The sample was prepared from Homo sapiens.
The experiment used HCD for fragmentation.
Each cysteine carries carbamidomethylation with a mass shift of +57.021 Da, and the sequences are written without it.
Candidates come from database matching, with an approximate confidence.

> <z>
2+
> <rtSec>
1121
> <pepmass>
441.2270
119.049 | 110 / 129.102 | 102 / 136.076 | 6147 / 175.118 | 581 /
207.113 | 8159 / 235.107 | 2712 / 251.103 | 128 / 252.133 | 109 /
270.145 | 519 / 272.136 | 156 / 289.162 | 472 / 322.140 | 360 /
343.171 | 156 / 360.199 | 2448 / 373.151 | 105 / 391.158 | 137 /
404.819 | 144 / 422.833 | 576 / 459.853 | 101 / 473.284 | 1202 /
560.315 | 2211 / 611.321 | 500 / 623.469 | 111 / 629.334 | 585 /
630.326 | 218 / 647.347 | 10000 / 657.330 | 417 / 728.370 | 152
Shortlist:
* AYSSLANR (confidence 0.99)
PTMs: none | Mass error: -0.9 ppm | Share of listed intensity explained: 92% | Bond coverage: 6 of 7 | From protein: Aryl hydrocarbon receptor nuclear translocator 2 (ARNT2, Q9HBZ2) | Residues: 628-635 | Protein's organism: Homo sapiens | Observed mass: 880.439 Da
What each peak is:
136.076  Imm-Y
175.118  y1
207.113  a2
235.107  b2
251.103  internal YS
272.136  y2-NH3
289.162  y2
322.140  b3
343.171  y3-NH3
360.199  y3
391.158  b4-H2O
473.284  y4
560.315  y5
629.334  y6-H2O
630.326  y6-NH3
647.347  y6